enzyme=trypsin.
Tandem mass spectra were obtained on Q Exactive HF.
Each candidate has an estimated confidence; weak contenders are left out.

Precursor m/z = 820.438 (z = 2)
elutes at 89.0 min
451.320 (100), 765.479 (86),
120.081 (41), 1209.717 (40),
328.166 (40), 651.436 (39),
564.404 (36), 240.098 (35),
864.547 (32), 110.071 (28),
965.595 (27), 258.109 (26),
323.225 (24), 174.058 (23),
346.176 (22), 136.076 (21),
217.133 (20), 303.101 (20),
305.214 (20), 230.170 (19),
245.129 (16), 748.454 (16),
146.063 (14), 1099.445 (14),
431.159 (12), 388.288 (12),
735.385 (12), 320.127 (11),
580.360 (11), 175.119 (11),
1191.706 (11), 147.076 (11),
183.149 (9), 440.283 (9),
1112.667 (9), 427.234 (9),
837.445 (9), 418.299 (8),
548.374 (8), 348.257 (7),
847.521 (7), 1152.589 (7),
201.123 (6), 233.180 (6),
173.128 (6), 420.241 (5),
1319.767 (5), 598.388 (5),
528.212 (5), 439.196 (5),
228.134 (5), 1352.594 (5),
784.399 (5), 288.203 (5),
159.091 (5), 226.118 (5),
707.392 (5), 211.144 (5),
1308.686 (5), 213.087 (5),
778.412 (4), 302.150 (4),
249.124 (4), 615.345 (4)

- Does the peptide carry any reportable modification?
  Yes, the following: acetylation on the N-terminus and a TMTpro tag on K11.

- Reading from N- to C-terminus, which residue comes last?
  It is lysine (K).

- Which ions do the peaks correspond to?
  m/z 120.081: imm(F)
m/z 146.063: a1
m/z 173.128: internal-TV-CO
m/z 174.058: b1
m/z 201.123: internal-TV
m/z 217.133: internal-PF-CO
m/z 226.118: internal-QP
m/z 240.098: internal-EQ-H2O
m/z 245.129: internal-PF
m/z 249.124: internal-FT
m/z 258.109: internal-EQ
m/z 303.101: b2
m/z 305.214: cleaved tag
m/z 328.166: internal-PFT-H2O
m/z 346.176: internal-PFT
m/z 431.159: b3
m/z 451.320: y1
m/z 528.212: b4
m/z 564.404: y2
m/z 651.436: y3
m/z 748.454: y4-NH3
m/z 765.479: y4
m/z 847.521: y5-NH3
m/z 864.547: y5
m/z 965.595: y6
m/z 1112.667: y7
m/z 1191.706: y8-H2O
m/z 1209.717: y8
m/z 1319.767: y9-H2O

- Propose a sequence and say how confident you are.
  {"(ac)-MEQPFTVNSLK(tmtpro)": "very strong, 99%"}

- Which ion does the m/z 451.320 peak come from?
  m/z 451.320 is due to y1, that is, the last residue (K), charge 1+.

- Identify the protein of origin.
  AMSH-like protease (Stambpl1, B0BMZ5), residues 1 to 11.

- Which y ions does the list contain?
  y1, y2, y3, y4, y5, y6, y7 and y8.